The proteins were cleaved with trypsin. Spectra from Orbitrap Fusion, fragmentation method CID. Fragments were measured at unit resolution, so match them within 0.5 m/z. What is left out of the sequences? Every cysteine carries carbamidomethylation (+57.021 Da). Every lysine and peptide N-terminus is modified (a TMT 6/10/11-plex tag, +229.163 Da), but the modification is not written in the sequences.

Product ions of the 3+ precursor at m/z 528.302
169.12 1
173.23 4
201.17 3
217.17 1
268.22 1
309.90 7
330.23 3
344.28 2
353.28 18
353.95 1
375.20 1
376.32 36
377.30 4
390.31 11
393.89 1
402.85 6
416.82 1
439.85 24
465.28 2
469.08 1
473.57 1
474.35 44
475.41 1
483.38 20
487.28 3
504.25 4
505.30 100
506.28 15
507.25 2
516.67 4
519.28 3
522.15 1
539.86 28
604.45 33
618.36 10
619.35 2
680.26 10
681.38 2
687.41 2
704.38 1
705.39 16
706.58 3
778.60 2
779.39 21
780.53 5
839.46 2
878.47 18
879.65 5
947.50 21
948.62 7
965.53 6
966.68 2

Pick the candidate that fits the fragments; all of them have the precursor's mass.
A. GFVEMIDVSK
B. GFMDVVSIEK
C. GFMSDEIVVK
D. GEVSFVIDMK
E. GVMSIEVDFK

Answer: B
Number of matched b and y ions: 1 for A, 11 for B, 4 for C, 2 for D and 2 for E.

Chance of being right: 99%
What each peak is: 505.30 -> y2, 474.35 -> b7-H2O++, 376.32 -> y1, 604.45 -> b9++, 539.86 -> b8++, 439.85 -> b6++, 779.39 -> b5, 947.50 -> b7-H2O, 483.38 -> b7++, 353.28 -> y4++, 878.47 -> b6, 705.39 -> y4, 506.28 -> y2 isotope, 390.31 -> b5++, 680.26 -> b4, 618.36 -> y3, 309.90 -> y3++, 948.62 -> b7-H2O isotope, 965.53 -> b7, 402.85 -> y5++, 780.53 -> b5 isotope, 879.65 -> b6 isotope, 377.30 -> y1 isotope, 487.28 -> y2-H2O, 706.58 -> y4 isotope, 966.68 -> b7 isotope, 687.41 -> y4-H2O, 681.38 -> b4 isotope, 619.35 -> y3 isotope